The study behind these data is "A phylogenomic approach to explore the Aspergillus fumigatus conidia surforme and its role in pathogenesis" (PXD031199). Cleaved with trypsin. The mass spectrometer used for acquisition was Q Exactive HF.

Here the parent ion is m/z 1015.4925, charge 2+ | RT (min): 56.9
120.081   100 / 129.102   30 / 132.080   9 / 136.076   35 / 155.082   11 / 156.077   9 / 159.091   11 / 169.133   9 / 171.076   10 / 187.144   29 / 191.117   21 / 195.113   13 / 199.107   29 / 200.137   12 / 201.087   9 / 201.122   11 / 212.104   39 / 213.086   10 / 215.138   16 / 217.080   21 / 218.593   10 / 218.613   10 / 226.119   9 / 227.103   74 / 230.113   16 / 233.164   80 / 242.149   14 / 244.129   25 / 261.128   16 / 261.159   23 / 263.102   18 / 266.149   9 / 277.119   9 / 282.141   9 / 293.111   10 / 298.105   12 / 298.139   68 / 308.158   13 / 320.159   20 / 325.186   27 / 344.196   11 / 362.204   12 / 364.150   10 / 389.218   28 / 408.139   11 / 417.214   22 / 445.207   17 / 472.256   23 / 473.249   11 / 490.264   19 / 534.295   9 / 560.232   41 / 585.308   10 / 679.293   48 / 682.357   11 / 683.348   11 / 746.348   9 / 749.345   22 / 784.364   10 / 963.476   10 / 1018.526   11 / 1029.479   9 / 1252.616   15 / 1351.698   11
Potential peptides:
1) FIQTLYEDKNVPEAFDT (75%)
Measured neutral mass: 2028.970 Da
Interpreted peaks: imm. F 120.081, imm. Y 136.076, y2-H2O 217.080, a2 233.164, b2 261.159, int(PEA) 298.139, y3-H2O 364.150, b3 389.218, int(YED) 408.139, int(PEAF) 445.207, b4-H2O 472.256, b4 490.264, int(PEAFD) 560.232, y6 679.293, b10 1252.616, b11 1351.698